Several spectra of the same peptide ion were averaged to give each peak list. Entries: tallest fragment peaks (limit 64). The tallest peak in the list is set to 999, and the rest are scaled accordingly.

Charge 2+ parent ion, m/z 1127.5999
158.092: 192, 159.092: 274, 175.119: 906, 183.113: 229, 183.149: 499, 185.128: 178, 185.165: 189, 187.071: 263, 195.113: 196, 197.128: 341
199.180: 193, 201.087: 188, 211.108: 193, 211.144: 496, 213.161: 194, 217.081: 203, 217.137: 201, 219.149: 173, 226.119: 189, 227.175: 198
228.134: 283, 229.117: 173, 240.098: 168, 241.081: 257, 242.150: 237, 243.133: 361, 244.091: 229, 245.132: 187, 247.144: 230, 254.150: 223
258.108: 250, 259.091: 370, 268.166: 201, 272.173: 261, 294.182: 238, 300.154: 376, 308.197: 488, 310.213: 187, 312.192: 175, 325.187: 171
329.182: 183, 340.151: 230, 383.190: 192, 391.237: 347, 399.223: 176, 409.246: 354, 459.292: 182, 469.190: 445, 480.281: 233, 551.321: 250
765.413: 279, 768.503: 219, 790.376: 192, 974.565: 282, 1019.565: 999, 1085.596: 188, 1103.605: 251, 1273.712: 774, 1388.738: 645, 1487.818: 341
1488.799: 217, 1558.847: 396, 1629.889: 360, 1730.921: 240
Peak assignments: {"y_1+": 175.12, "y_9+": 974.57, "y_10+": 1103.61, "y_12+": 1273.71, "y_13+": 1388.74, "y_14+": 1487.82, "y_15+": 1558.85, "y_16+": 1629.89, "y_17+": 1730.92, "y_20++": 1019.57, "b_2+": 217.08, "y_1-NH3+": 158.09, "y_10-H2O+": 1085.60, "int. AAV": 242.15, "int. PLT-H2O": 294.18, "int. GLE": 300.15, "int. PPL": 308.20, "int. PLT": 312.19, "int. PPLT": 409.25, "int. PPLTA": 480.28, "int. PPLTAA": 551.32, "y_14+ 13C": 1488.80}
Assignment: SEPPLTAAVN[Deamidated]GLENSIATLTVR
Confidence: highly likely
Modified residues: deamidation on N10 | Elemental formula: C97H164N26O35 | Share of listed intensity explained: 45% | Order not shown by the fragments: S1-E2, P3-L5, G11-L12, N14-V21

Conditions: The sample derives from Escherichia coli. Peptide fragmentation: HCD.